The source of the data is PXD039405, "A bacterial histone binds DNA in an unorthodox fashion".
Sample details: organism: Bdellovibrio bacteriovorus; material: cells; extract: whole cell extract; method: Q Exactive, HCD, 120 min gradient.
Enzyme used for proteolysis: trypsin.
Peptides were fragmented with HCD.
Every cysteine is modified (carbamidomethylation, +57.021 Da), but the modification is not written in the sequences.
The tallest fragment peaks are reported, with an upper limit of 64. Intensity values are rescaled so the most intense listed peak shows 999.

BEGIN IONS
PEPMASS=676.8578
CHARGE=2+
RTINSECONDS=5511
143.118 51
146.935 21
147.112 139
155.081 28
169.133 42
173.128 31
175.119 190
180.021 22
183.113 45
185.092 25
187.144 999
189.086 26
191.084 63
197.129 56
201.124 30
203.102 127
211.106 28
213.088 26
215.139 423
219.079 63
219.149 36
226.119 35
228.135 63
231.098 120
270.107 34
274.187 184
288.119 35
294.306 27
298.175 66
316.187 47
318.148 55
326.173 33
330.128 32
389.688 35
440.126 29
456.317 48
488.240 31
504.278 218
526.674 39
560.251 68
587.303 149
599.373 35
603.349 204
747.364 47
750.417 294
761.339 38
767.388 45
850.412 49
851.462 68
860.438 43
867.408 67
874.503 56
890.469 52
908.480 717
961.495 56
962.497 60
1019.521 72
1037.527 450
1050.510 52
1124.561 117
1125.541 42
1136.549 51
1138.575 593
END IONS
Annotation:
int VT-CO 173.128
y1 175.119
int VT-H2O 183.113
a2 187.144
b2-H2O 197.129
int VT 201.124
int TE-CO 203.102
int TE-H2O 213.088
b2 215.139
int TE 231.098
int TEG-H2O 270.107
y2 274.187
int TEG 288.119
b3-H2O 298.175
b3 316.187
y4 504.278
y5 603.349
y6 750.417
y7 851.462
y8-H2O 890.469
y8 908.480
y9-H2O 1019.521
y9 1037.527
y10 1138.575
Candidate: TLTEGTFVTEVR, probability 0.99
PTMs: none
Calculated mass: 1351.6983 Da
Bond coverage: 9 of 11
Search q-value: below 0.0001
Order not fixed by the main ion series: T1-L2, T9-E10